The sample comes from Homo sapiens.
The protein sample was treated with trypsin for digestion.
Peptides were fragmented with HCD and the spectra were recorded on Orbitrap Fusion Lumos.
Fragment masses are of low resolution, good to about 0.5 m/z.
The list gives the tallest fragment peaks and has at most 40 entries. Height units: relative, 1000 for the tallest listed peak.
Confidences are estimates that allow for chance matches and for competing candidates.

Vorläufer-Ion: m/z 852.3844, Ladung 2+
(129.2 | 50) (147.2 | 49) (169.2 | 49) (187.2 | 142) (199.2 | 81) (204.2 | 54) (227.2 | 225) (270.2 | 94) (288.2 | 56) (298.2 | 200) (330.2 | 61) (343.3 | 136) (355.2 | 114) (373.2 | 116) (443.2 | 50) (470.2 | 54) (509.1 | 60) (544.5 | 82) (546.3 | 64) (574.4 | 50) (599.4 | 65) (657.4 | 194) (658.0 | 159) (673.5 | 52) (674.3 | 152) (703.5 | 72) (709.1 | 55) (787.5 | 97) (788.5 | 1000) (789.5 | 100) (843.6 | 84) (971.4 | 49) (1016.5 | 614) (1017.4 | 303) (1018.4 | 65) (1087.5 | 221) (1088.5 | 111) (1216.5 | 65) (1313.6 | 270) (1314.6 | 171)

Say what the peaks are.
147.2 y1 +K
343.3 y3 +PV
574.4 y5 +CK
703.5 y6 +E
1016.5 y9 +PTD
1087.5 y10 +A
544.5 y10++
1216.5 y11 +E
1313.6 y12 +P
657.4 y12++
709.1 y13++ +C
187.2 b2 +EG
288.2 b3 +T
129.2 y1-H2O
169.2 b2-H2O
270.2 b3-H2O
373.2 b4-H2O
470.2 b5-H2O
599.4 b6-H2O
843.6 precursor-H2O++
1017.4 y9 isotope
1088.5 y10 isotope
1314.6 y12 isotope

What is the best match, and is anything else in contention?
EGTCPEAPTDECKPVK [firm]